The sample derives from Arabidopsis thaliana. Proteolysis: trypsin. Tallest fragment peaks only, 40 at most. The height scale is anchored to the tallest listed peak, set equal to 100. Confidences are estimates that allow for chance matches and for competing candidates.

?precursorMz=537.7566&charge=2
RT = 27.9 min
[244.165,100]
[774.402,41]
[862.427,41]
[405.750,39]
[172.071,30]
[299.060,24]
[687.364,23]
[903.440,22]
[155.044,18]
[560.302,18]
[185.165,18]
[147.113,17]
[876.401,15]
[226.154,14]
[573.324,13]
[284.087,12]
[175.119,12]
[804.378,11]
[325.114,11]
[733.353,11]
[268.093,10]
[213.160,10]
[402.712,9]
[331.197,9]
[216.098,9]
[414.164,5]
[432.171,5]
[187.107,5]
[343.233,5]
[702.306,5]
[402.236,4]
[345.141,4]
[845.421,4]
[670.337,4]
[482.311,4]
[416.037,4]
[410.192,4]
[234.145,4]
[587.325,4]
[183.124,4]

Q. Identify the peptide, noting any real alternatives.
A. GNESNTEVPK (very high, 99%)

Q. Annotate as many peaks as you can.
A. 147.11 is y1 | 155.04 is b2-17 | 172.07 is b2 | 216.10 is internal NT | 226.15 is y2-18 | 244.17 is y2 | 284.09 is b3-17 | 343.23 is y3 | 345.14 is internal NTE | 432.17 is internal ESNT | 573.32 is y5 | 670.34 is y6-17 | 687.36 is y6 | 774.40 is y7 | 903.44 is y8

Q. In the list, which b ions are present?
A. b2.

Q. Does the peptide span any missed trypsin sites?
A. Zero.

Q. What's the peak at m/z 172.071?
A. Ion: b2. m/z: 172.071. Corresponds to the first 2 residues (GN), charge 1+.